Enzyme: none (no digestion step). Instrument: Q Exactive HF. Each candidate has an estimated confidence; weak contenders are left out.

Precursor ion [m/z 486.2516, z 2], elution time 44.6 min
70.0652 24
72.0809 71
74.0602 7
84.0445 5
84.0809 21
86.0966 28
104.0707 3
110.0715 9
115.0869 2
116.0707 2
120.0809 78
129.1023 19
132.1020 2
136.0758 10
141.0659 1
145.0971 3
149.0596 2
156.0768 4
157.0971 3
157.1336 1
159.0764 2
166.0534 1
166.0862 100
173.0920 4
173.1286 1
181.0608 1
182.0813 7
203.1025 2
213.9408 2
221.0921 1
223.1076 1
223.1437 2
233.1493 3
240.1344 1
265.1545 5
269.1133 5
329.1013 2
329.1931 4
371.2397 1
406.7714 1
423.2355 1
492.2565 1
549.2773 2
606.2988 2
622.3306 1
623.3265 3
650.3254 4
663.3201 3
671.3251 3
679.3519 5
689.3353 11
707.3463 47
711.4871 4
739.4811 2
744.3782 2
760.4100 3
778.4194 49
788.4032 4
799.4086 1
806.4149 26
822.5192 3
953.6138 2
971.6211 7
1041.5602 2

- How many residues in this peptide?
  9 residues.

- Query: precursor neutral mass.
  M = (m/z − 1.00728) × 2 = 970.489 Da.

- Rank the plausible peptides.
  TARYGTGVF (prob. 0.99)

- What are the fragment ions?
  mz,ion
166.0862,y1
265.1545,y2
799.4086,y7
173.0920,b2
329.1931,b3
492.2565,b4
549.2773,b5
650.3254,b6
707.3463,b7
806.4149,b8
689.3353,b7-H2O
788.4032,b8-H2O
74.0602,a1
145.0971,a2
622.3306,a6
679.3519,a7
778.4194,a8
129.1023,int(GV-CO)
141.0659,int(GT-H2O)
157.0971,int(GV)
159.0764,int(GT)
221.0921,int(YG)
72.0809,immonium V
120.0809,immonium F
136.0758,immonium Y